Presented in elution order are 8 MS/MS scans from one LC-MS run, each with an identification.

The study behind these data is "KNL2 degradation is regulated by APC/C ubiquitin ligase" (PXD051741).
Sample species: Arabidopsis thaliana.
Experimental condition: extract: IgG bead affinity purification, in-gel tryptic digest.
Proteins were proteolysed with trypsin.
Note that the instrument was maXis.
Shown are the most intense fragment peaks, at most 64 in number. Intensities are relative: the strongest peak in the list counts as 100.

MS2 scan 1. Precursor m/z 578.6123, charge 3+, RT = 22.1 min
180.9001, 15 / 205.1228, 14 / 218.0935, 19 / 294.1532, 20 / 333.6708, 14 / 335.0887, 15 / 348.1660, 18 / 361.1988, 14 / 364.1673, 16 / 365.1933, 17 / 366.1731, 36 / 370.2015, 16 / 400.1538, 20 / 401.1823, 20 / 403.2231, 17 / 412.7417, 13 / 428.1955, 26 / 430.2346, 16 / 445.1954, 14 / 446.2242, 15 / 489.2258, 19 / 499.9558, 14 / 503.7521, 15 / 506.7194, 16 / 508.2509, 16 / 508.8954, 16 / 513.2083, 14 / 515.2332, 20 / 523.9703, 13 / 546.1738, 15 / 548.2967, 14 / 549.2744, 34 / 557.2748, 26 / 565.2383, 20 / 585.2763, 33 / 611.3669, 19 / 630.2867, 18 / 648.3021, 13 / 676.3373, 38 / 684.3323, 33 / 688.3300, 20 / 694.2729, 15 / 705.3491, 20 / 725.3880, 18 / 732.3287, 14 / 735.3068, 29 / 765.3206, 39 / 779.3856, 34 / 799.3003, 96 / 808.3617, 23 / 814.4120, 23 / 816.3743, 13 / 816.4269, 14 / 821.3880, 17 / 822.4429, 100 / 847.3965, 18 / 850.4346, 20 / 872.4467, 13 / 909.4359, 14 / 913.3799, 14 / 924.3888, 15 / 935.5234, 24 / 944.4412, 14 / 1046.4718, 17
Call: HVEM(ox)GNDLPDHGGIVK (90%)
Elemental formula: C73H116N22O25S | Precursor mass error: -3.0 ppm
Fragment assignments:
180.9001, 15 "?" / 205.1228, 14 "?" / 218.0935, 19 "?" / 294.1532, 20 "?" / 333.6708, 14 "?" / 335.0887, 15 "?" / 348.1660, 18 "b3-H2O" / 361.1988, 14 "?" / 364.1673, 16 "?" / 365.1933, 17 "int. HGGI" / 366.1731, 36 "b3" / 370.2015, 16 "?" / 400.1538, 20 "b7^2+" / 401.1823, 20 "?" / 403.2231, 17 "?" / 412.7417, 13 "?" / 428.1955, 26 "?" / 430.2346, 16 "?" / 445.1954, 14 "?" / 446.2242, 15 "?" / 489.2258, 19 "?" / 499.9558, 14 "?" / 503.7521, 15 "?" / 506.7194, 16 "?" / 508.2509, 16 "?" / 508.8954, 16 "?" / 513.2083, 14 "b4" / 515.2332, 20 "?" / 523.9703, 13 "?" / 546.1738, 15 "?" / 548.2967, 14 "?" / 549.2744, 34 "?" / 557.2748, 26 "parent-CH4SO^3+" / 565.2383, 20 "?" / 585.2763, 33 "?" / 611.3669, 19 "?" / 630.2867, 18 "?" / 648.3021, 13 "?" / 676.3373, 38 "?" / 684.3323, 33 "?" / 688.3300, 20 "?" / 694.2729, 15 "?" / 705.3491, 20 "?" / 725.3880, 18 "y7" / 732.3287, 14 "?" / 735.3068, 29 "?" / 765.3206, 39 "?" / 779.3856, 34 "?" / 799.3003, 96 "b7" / 808.3617, 23 "?" / 814.4120, 23 "?" / 816.3743, 13 "?" / 816.4269, 14 "?" / 821.3880, 17 "?" / 822.4429, 100 "y8" / 847.3965, 18 "?" / 850.4346, 20 "?" / 872.4467, 13 "?" / 909.4359, 14 "?" / 913.3799, 14 "?" / 924.3888, 15 "?" / 935.5234, 24 "y9" / 944.4412, 14 "?" / 1046.4718, 17 "?"

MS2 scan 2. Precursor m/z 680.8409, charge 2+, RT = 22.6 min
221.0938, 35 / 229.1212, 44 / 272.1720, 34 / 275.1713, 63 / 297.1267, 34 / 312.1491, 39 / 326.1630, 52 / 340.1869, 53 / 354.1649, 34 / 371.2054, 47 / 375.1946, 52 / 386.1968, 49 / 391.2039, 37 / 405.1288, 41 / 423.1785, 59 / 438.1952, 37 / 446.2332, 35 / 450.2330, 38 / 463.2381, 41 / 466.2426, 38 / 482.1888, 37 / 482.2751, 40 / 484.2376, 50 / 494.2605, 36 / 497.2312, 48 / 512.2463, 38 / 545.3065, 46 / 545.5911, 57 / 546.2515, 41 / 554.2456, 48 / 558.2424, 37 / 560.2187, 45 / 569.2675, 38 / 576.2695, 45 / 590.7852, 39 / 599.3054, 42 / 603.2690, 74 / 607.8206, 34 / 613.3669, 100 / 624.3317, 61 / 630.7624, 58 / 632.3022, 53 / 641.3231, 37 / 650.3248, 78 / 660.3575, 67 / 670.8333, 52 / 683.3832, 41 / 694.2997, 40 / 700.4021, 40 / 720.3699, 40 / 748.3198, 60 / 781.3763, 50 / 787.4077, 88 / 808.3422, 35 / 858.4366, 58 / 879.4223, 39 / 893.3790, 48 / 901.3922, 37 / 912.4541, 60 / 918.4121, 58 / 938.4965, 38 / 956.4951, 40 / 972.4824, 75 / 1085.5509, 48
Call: M(ox)KEDDLPLQQK (90%)
Elemental formula: C57H97N15O21S | Precursor mass error: -2.3 ppm
Fragment assignments:
221.0938, 35 "?" / 229.1212, 44 "?" / 272.1720, 34 "?" / 275.1713, 63 "y2" / 297.1267, 34 "?" / 312.1491, 39 "?" / 326.1630, 52 "?" / 340.1869, 53 "?" / 354.1649, 34 "?" / 371.2054, 47 "?" / 375.1946, 52 "?" / 386.1968, 49 "?" / 391.2039, 37 "?" / 405.1288, 41 "?" / 423.1785, 59 "?" / 438.1952, 37 "?" / 446.2332, 35 "?" / 450.2330, 38 "?" / 463.2381, 41 "?" / 466.2426, 38 "?" / 482.1888, 37 "?" / 482.2751, 40 "?" / 484.2376, 50 "?" / 494.2605, 36 "?" / 497.2312, 48 "?" / 512.2463, 38 "?" / 545.3065, 46 "?" / 545.5911, 57 "?" / 546.2515, 41 "?" / 554.2456, 48 "?" / 558.2424, 37 "?" / 560.2187, 45 "?" / 569.2675, 38 "?" / 576.2695, 45 "?" / 590.7852, 39 "?" / 599.3054, 42 "?" / 603.2690, 74 "?" / 607.8206, 34 "?" / 613.3669, 100 "y5" / 624.3317, 61 "?" / 630.7624, 58 "?" / 632.3022, 53 "?" / 641.3231, 37 "?" / 650.3248, 78 "?" / 660.3575, 67 "?" / 670.8333, 52 "?" / 683.3832, 41 "?" / 694.2997, 40 "?" / 700.4021, 40 "?" / 720.3699, 40 "?" / 748.3198, 60 "b6" / 781.3763, 50 "b7-CH4SO" / 787.4077, 88 "?" / 808.3422, 35 "?" / 858.4366, 58 "?" / 879.4223, 39 "?" / 893.3790, 48 "?" / 901.3922, 37 "?" / 912.4541, 60 "?" / 918.4121, 58 "?" / 938.4965, 38 "y8-H2O" / 956.4951, 40 "y8" / 972.4824, 75 "?" / 1085.5509, 48 "y9"

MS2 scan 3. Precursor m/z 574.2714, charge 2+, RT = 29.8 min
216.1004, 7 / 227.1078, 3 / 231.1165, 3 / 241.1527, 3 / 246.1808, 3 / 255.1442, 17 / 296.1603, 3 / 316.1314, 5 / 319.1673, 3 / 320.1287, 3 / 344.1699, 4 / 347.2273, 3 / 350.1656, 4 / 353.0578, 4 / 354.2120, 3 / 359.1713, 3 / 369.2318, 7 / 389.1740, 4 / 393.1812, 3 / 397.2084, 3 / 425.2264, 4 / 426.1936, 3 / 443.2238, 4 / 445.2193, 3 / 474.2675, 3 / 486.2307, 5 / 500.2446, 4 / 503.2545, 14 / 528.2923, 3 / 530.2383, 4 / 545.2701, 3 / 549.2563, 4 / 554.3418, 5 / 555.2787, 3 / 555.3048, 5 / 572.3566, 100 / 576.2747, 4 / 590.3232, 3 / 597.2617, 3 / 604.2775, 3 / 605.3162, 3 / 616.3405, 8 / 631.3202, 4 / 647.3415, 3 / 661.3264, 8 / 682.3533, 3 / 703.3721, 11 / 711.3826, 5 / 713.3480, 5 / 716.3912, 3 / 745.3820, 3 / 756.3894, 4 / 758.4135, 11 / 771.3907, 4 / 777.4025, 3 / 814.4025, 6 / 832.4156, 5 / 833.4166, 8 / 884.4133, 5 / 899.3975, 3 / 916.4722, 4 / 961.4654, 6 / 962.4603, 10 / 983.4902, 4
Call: WEESLPSGSR (99%)
Elemental formula: C49H74N14O18 | Precursor mass error: -2.0 ppm
Fragment assignments:
216.1004, 7 "?" / 227.1078, 3 "?" / 231.1165, 3 "?" / 241.1527, 3 "?" / 246.1808, 3 "?" / 255.1442, 17 "?" / 296.1603, 3 "?" / 316.1314, 5 "b2" / 319.1673, 3 "y3" / 320.1287, 3 "?" / 344.1699, 4 "?" / 347.2273, 3 "?" / 350.1656, 4 "?" / 353.0578, 4 "?" / 354.2120, 3 "?" / 359.1713, 3 "?" / 369.2318, 7 "?" / 389.1740, 4 "y4-NH3" / 393.1812, 3 "?" / 397.2084, 3 "?" / 425.2264, 4 "?" / 426.1936, 3 "?" / 443.2238, 4 "?" / 445.2193, 3 "?" / 474.2675, 3 "?" / 486.2307, 5 "y5-NH3" / 500.2446, 4 "?" / 503.2545, 14 "y5" / 528.2923, 3 "?" / 530.2383, 4 "?" / 545.2701, 3 "?" / 549.2563, 4 "?" / 554.3418, 5 "?" / 555.2787, 3 "?" / 555.3048, 5 "?" / 572.3566, 100 "?" / 576.2747, 4 "?" / 590.3232, 3 "?" / 597.2617, 3 "?" / 604.2775, 3 "?" / 605.3162, 3 "?" / 616.3405, 8 "y6" / 631.3202, 4 "?" / 647.3415, 3 "?" / 661.3264, 8 "?" / 682.3533, 3 "?" / 703.3721, 11 "y7" / 711.3826, 5 "?" / 713.3480, 5 "?" / 716.3912, 3 "?" / 745.3820, 3 "?" / 756.3894, 4 "?" / 758.4135, 11 "?" / 771.3907, 4 "?" / 777.4025, 3 "?" / 814.4025, 6 "y8-H2O" / 832.4156, 5 "y8" / 833.4166, 8 "?" / 884.4133, 5 "?" / 899.3975, 3 "?" / 916.4722, 4 "?" / 961.4654, 6 "y9" / 962.4603, 10 "?" / 983.4902, 4 "?"

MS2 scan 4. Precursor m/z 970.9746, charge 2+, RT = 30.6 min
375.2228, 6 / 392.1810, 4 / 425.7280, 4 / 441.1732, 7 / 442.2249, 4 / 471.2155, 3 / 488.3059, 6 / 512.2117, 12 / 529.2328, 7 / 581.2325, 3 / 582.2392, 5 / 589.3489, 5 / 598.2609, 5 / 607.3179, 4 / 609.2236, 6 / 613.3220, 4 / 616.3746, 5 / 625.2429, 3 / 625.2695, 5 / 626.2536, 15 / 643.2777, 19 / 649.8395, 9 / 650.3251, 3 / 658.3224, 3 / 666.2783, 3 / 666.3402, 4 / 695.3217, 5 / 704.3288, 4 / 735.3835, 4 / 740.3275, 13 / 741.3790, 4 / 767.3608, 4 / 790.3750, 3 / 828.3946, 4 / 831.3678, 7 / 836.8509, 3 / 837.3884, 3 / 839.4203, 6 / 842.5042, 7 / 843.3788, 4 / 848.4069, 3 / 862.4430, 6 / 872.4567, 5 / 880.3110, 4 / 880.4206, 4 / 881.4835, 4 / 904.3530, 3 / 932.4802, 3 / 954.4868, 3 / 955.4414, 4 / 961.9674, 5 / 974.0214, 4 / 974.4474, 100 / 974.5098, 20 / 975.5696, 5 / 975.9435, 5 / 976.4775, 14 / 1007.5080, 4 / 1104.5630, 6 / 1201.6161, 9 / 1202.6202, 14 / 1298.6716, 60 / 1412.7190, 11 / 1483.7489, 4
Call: QSNQANPPPPATSDYVVR (90%)
Elemental formula: C83H129N25O29 | Precursor mass error: -2.1 ppm
Fragment assignments:
375.2228, 6 "?" / 392.1810, 4 "?" / 425.7280, 4 "?" / 441.1732, 7 "b4-NH3" / 442.2249, 4 "?" / 471.2155, 3 "?" / 488.3059, 6 "?" / 512.2117, 12 "b5-NH3" / 529.2328, 7 "b5" / 581.2325, 3 "?" / 582.2392, 5 "?" / 589.3489, 5 "?" / 598.2609, 5 "?" / 607.3179, 4 "?" / 609.2236, 6 "?" / 613.3220, 4 "?" / 616.3746, 5 "?" / 625.2429, 3 "?" / 625.2695, 5 "b6-H2O" / 626.2536, 15 "b6-NH3" / 643.2777, 19 "b6" / 649.8395, 9 "y12^2+" / 650.3251, 3 "?" / 658.3224, 3 "?" / 666.2783, 3 "?" / 666.3402, 4 "?" / 695.3217, 5 "?" / 704.3288, 4 "?" / 735.3835, 4 "?" / 740.3275, 13 "b7" / 741.3790, 4 "?" / 767.3608, 4 "?" / 790.3750, 3 "?" / 828.3946, 4 "?" / 831.3678, 7 "?" / 836.8509, 3 "?" / 837.3884, 3 "b8" / 839.4203, 6 "y7" / 842.5042, 7 "?" / 843.3788, 4 "?" / 848.4069, 3 "?" / 862.4430, 6 "?" / 872.4567, 5 "?" / 880.3110, 4 "?" / 880.4206, 4 "?" / 881.4835, 4 "?" / 904.3530, 3 "?" / 932.4802, 3 "?" / 954.4868, 3 "?" / 955.4414, 4 "?" / 961.9674, 5 "parent-H2O^2+" / 974.0214, 4 "?" / 974.4474, 100 "?" / 974.5098, 20 "?" / 975.5696, 5 "?" / 975.9435, 5 "?" / 976.4775, 14 "?" / 1007.5080, 4 "y9" / 1104.5630, 6 "y10" / 1201.6161, 9 "y11" / 1202.6202, 14 "?" / 1298.6716, 60 "y12" / 1412.7190, 11 "y13" / 1483.7489, 4 "y14"

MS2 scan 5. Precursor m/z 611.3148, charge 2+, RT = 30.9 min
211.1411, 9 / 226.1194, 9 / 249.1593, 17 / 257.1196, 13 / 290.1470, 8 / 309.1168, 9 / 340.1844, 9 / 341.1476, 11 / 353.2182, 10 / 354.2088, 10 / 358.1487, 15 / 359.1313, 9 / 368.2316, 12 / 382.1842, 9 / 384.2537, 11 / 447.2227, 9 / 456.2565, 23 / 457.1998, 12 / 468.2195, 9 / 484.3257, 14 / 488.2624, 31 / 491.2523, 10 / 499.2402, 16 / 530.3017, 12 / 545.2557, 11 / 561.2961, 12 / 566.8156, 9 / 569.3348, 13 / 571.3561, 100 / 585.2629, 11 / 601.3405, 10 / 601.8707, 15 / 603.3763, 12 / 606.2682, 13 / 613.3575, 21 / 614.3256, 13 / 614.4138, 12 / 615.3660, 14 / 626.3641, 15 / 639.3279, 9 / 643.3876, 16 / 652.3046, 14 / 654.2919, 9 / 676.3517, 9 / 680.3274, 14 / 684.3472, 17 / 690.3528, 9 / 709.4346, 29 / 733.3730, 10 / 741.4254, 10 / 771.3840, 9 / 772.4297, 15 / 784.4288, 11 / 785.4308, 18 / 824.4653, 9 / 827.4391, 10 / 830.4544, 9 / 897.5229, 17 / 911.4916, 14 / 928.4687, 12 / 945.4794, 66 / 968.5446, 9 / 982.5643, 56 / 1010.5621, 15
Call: YLDTQIHGFK (90%)
Elemental formula: C57H84N14O16 | Precursor mass error: -3.2 ppm
Fragment assignments:
211.1411, 9 "?" / 226.1194, 9 "?" / 249.1593, 17 "a2" / 257.1196, 13 "?" / 290.1470, 8 "?" / 309.1168, 9 "?" / 340.1844, 9 "?" / 341.1476, 11 "?" / 353.2182, 10 "?" / 354.2088, 10 "?" / 358.1487, 15 "?" / 359.1313, 9 "?" / 368.2316, 12 "?" / 382.1842, 9 "?" / 384.2537, 11 "?" / 447.2227, 9 "?" / 456.2565, 23 "?" / 457.1998, 12 "?" / 468.2195, 9 "?" / 484.3257, 14 "?" / 488.2624, 31 "y4" / 491.2523, 10 "?" / 499.2402, 16 "?" / 530.3017, 12 "?" / 545.2557, 11 "?" / 561.2961, 12 "?" / 566.8156, 9 "?" / 569.3348, 13 "?" / 571.3561, 100 "?" / 585.2629, 11 "?" / 601.3405, 10 "y5" / 601.8707, 15 "?" / 603.3763, 12 "?" / 606.2682, 13 "?" / 613.3575, 21 "?" / 614.3256, 13 "?" / 614.4138, 12 "?" / 615.3660, 14 "?" / 626.3641, 15 "?" / 639.3279, 9 "?" / 643.3876, 16 "?" / 652.3046, 14 "?" / 654.2919, 9 "?" / 676.3517, 9 "?" / 680.3274, 14 "?" / 684.3472, 17 "?" / 690.3528, 9 "?" / 709.4346, 29 "?" / 733.3730, 10 "?" / 741.4254, 10 "?" / 771.3840, 9 "?" / 772.4297, 15 "?" / 784.4288, 11 "?" / 785.4308, 18 "?" / 824.4653, 9 "?" / 827.4391, 10 "?" / 830.4544, 9 "y7" / 897.5229, 17 "?" / 911.4916, 14 "?" / 928.4687, 12 "?" / 945.4794, 66 "y8" / 968.5446, 9 "?" / 982.5643, 56 "?" / 1010.5621, 15 "?"

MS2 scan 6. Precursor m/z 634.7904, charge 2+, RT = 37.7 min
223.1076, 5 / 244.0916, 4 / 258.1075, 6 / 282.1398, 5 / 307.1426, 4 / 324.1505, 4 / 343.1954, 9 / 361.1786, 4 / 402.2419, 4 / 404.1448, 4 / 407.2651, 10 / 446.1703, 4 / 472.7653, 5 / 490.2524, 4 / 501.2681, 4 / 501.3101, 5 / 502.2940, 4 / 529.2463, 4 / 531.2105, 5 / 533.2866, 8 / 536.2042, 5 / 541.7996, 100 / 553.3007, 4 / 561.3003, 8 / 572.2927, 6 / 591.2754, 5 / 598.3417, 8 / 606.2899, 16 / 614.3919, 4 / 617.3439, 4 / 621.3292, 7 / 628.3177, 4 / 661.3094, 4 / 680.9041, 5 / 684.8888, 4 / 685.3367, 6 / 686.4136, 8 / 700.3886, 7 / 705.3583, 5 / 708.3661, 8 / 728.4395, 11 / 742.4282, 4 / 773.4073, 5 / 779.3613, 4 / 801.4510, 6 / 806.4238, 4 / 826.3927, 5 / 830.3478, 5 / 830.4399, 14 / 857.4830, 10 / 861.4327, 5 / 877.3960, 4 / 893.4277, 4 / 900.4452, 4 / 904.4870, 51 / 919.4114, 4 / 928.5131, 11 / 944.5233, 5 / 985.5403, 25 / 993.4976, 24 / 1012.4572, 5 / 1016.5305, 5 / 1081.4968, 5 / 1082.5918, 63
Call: NAAFC(cam)VGELC(cam)K (90%)
Elemental formula: C53H85N15O17S2 | Precursor mass error: -2.1 ppm
Fragment assignments:
223.1076, 5 "?" / 244.0916, 4 "?" / 258.1075, 6 "?" / 282.1398, 5 "?" / 307.1426, 4 "y2" / 324.1505, 4 "?" / 343.1954, 9 "?" / 361.1786, 4 "?" / 402.2419, 4 "?" / 404.1448, 4 "?" / 407.2651, 10 "?" / 446.1703, 4 "?" / 472.7653, 5 "?" / 490.2524, 4 "?" / 501.2681, 4 "?" / 501.3101, 5 "?" / 502.2940, 4 "?" / 529.2463, 4 "?" / 531.2105, 5 "?" / 533.2866, 8 "?" / 536.2042, 5 "?" / 541.7996, 100 "?" / 553.3007, 4 "?" / 561.3003, 8 "?" / 572.2927, 6 "?" / 591.2754, 5 "?" / 598.3417, 8 "?" / 606.2899, 16 "y5" / 614.3919, 4 "?" / 617.3439, 4 "?" / 621.3292, 7 "?" / 628.3177, 4 "?" / 661.3094, 4 "?" / 680.9041, 5 "?" / 684.8888, 4 "?" / 685.3367, 6 "?" / 686.4136, 8 "?" / 700.3886, 7 "?" / 705.3583, 5 "y6" / 708.3661, 8 "?" / 728.4395, 11 "?" / 742.4282, 4 "?" / 773.4073, 5 "?" / 779.3613, 4 "?" / 801.4510, 6 "?" / 806.4238, 4 "?" / 826.3927, 5 "?" / 830.3478, 5 "?" / 830.4399, 14 "?" / 857.4830, 10 "?" / 861.4327, 5 "?" / 877.3960, 4 "?" / 893.4277, 4 "?" / 900.4452, 4 "?" / 904.4870, 51 "?" / 919.4114, 4 "?" / 928.5131, 11 "?" / 944.5233, 5 "?" / 985.5403, 25 "?" / 993.4976, 24 "?" / 1012.4572, 5 "y8" / 1016.5305, 5 "?" / 1081.4968, 5 "?" / 1082.5918, 63 "?"

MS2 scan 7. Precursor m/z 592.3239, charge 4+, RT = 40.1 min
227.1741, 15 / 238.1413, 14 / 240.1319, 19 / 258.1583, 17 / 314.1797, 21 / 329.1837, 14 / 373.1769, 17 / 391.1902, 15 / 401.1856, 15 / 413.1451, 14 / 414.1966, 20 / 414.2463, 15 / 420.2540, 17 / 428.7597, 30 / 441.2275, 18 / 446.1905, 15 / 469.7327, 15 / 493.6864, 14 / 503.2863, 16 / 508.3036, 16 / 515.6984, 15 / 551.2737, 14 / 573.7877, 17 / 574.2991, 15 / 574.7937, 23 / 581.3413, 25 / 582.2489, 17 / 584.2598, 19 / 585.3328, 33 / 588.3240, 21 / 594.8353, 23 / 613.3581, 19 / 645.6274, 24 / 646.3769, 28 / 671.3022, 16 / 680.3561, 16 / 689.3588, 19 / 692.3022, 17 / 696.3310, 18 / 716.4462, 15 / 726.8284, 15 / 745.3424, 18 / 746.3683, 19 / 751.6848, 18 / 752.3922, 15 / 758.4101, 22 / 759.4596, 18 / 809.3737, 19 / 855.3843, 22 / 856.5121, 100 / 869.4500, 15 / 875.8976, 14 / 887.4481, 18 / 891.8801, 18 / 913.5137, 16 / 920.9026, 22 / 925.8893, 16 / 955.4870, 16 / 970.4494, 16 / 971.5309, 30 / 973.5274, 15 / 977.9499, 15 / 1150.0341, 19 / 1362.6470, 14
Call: ILESQKPSLGENVDPIEELKK (90%)
Elemental formula: C104H176N26O36 | Precursor mass error: -3.2 ppm
Fragment assignments:
227.1741, 15 "b2" / 238.1413, 14 "?" / 240.1319, 19 "?" / 258.1583, 17 "?" / 314.1797, 21 "?" / 329.1837, 14 "?" / 373.1769, 17 "?" / 391.1902, 15 "?" / 401.1856, 15 "?" / 413.1451, 14 "?" / 414.1966, 20 "int. LGEN" / 414.2463, 15 "?" / 420.2540, 17 "?" / 428.7597, 30 "y7^2+" / 441.2275, 18 "?" / 446.1905, 15 "?" / 469.7327, 15 "?" / 493.6864, 14 "?" / 503.2863, 16 "?" / 508.3036, 16 "?" / 515.6984, 15 "?" / 551.2737, 14 "?" / 573.7877, 17 "?" / 574.2991, 15 "?" / 574.7937, 23 "?" / 581.3413, 25 "?" / 582.2489, 17 "?" / 584.2598, 19 "?" / 585.3328, 33 "?" / 588.3240, 21 "?" / 594.8353, 23 "?" / 613.3581, 19 "?" / 645.6274, 24 "?" / 646.3769, 28 "y5" / 671.3022, 16 "?" / 680.3561, 16 "?" / 689.3588, 19 "?" / 692.3022, 17 "?" / 696.3310, 18 "?" / 716.4462, 15 "?" / 726.8284, 15 "?" / 745.3424, 18 "?" / 746.3683, 19 "?" / 751.6848, 18 "?" / 752.3922, 15 "?" / 758.4101, 22 "?" / 759.4596, 18 "y6" / 809.3737, 19 "?" / 855.3843, 22 "?" / 856.5121, 100 "y7" / 869.4500, 15 "?" / 875.8976, 14 "?" / 887.4481, 18 "?" / 891.8801, 18 "?" / 913.5137, 16 "?" / 920.9026, 22 "?" / 925.8893, 16 "?" / 955.4870, 16 "?" / 970.4494, 16 "?" / 971.5309, 30 "y8" / 973.5274, 15 "?" / 977.9499, 15 "?" / 1150.0341, 19 "?" / 1362.6470, 14 "?"

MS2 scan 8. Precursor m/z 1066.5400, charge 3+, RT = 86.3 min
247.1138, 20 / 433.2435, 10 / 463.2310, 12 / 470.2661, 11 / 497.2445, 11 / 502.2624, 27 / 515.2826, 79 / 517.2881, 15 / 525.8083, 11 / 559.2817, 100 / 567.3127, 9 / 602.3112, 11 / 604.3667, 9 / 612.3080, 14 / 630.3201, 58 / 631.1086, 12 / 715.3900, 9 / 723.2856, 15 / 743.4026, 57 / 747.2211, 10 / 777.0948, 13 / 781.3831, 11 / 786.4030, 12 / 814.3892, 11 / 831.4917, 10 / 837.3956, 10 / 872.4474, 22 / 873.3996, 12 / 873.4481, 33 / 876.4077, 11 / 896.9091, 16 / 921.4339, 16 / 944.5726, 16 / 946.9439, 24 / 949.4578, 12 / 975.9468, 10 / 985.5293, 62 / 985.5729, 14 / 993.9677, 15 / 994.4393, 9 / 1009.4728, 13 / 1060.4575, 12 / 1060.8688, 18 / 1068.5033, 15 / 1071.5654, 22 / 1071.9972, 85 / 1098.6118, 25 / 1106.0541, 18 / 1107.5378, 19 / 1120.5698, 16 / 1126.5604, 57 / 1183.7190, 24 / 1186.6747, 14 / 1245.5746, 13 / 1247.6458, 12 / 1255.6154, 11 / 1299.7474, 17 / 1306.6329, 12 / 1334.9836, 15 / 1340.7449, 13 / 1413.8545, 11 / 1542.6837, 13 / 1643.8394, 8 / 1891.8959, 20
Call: TLTESLNNGNEATAQEALELLIELAGTEPR (90%)
Elemental formula: C135H225N37O52 | Precursor mass error: -3.7 ppm
Fragment assignments:
247.1138, 20 "?" / 433.2435, 10 "?" / 463.2310, 12 "?" / 470.2661, 11 "?" / 497.2445, 11 "?" / 502.2624, 27 "y4" / 515.2826, 79 "?" / 517.2881, 15 "?" / 525.8083, 11 "?" / 559.2817, 100 "y5" / 567.3127, 9 "?" / 602.3112, 11 "?" / 604.3667, 9 "?" / 612.3080, 14 "y6-H2O" / 630.3201, 58 "y6" / 631.1086, 12 "?" / 715.3900, 9 "?" / 723.2856, 15 "?" / 743.4026, 57 "y7" / 747.2211, 10 "?" / 777.0948, 13 "?" / 781.3831, 11 "?" / 786.4030, 12 "?" / 814.3892, 11 "?" / 831.4917, 10 "?" / 837.3956, 10 "?" / 872.4474, 22 "y8" / 873.3996, 12 "?" / 873.4481, 33 "?" / 876.4077, 11 "?" / 896.9091, 16 "?" / 921.4339, 16 "?" / 944.5726, 16 "?" / 946.9439, 24 "?" / 949.4578, 12 "?" / 975.9468, 10 "?" / 985.5293, 62 "y9" / 985.5729, 14 "?" / 993.9677, 15 "?" / 994.4393, 9 "?" / 1009.4728, 13 "?" / 1060.4575, 12 "?" / 1060.8688, 18 "parent-NH3^3+" / 1068.5033, 15 "?" / 1071.5654, 22 "?" / 1071.9972, 85 "?" / 1098.6118, 25 "y10" / 1106.0541, 18 "?" / 1107.5378, 19 "?" / 1120.5698, 16 "?" / 1126.5604, 57 "?" / 1183.7190, 24 "?" / 1186.6747, 14 "?" / 1245.5746, 13 "?" / 1247.6458, 12 "?" / 1255.6154, 11 "?" / 1299.7474, 17 "?" / 1306.6329, 12 "?" / 1334.9836, 15 "?" / 1340.7449, 13 "y12" / 1413.8545, 11 "?" / 1542.6837, 13 "?" / 1643.8394, 8 "?" / 1891.8959, 20 "?"